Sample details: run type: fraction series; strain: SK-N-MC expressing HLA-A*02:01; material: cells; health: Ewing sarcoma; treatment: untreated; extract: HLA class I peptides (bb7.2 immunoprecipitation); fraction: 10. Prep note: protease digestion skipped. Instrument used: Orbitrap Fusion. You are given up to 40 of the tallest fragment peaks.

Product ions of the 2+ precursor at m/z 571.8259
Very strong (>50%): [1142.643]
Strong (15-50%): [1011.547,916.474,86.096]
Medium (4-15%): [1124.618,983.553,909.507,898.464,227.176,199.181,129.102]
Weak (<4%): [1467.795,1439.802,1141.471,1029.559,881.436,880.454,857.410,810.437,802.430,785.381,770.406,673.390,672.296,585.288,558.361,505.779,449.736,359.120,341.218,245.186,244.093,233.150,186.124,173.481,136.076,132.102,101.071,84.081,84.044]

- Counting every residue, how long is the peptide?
  It contains 10 residues.

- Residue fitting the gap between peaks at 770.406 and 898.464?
  The distance between the peaks is 128.058, which fits the residue mass of glutamine (Q), 128.059.

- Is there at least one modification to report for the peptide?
  Negative.

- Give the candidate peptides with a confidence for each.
  1. LLNEDGKQLL [near certain, 99%]

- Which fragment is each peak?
  immonium E-H2O at 84.044, immonium K-NH3 at 84.081, immonium L/I at 86.096, immonium Q at 101.071, y1 at 132.102, internal GK at 186.124, a2 at 199.181, b2 at 227.176, internal NE at 244.093, y2 at 245.186, b3 at 341.218, internal NED at 359.120, b8^2 at 449.736, y5 at 558.361, b5 at 585.288, y6 at 673.390, b7 at 770.406, y7 at 802.430, b8-H2O at 880.454, b8-NH3 at 881.436, b8 at 898.464, y8 at 916.474, a9 at 983.553, b9 at 1011.547, y9 at 1029.559, p at 1142.643

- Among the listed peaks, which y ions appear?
  y1, y2, y5, y6, y7, y8 and y9.